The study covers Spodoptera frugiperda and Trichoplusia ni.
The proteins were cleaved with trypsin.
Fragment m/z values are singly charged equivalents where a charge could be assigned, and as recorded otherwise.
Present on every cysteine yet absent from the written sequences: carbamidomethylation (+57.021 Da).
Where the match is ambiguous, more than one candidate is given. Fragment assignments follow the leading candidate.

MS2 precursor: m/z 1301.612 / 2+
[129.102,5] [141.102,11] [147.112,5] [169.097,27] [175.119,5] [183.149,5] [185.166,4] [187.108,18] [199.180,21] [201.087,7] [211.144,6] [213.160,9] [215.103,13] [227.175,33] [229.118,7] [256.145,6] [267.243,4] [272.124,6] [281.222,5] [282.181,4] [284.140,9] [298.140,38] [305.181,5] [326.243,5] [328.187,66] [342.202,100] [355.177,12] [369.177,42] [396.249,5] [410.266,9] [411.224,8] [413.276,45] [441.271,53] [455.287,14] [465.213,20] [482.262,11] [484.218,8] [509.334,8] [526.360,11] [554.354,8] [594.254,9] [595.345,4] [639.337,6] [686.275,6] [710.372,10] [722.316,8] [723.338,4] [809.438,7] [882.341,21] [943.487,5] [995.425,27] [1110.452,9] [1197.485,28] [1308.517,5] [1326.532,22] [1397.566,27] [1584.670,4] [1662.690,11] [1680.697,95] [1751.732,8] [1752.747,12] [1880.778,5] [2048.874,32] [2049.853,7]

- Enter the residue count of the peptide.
  Residue count: 23.

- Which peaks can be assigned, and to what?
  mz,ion
147.11,y1
305.18,y3
465.21,y4
594.25,y5
722.32,y6
882.34,y7
995.43,y8
1110.45,y9
1197.49,y10
1326.53,y11
1397.57,y12
1680.70,y14
1751.73,y15
1880.78,y16
2048.87,y18
227.18,b2
342.20,b3
441.27,b4
554.35,b5
129.10,y1-H2O
1308.52,y11-H2O
1662.69,y14-H2O
199.18,a2
413.28,a4
526.36,a5
141.10,PA-CO internal
169.10,PA internal
183.15,LP-CO internal
185.17,VL-CO internal
187.11,DV-CO internal
201.09,AE internal
211.14,LP internal
213.16,VL internal
215.10,DV internal
229.12,LD internal
256.15,PW-CO internal
272.12,AEA internal
282.18,LPA internal
284.14,PW internal
298.14,PAE internal
328.19,LDV internal
355.18,APW internal
369.18,PAEA internal
411.22,LPAE internal
484.22,EAPW internal
686.28,PWAESD internal
1752.75,y15+i

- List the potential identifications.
  LLDVLPAEAPWAESDLCQECGTK 99%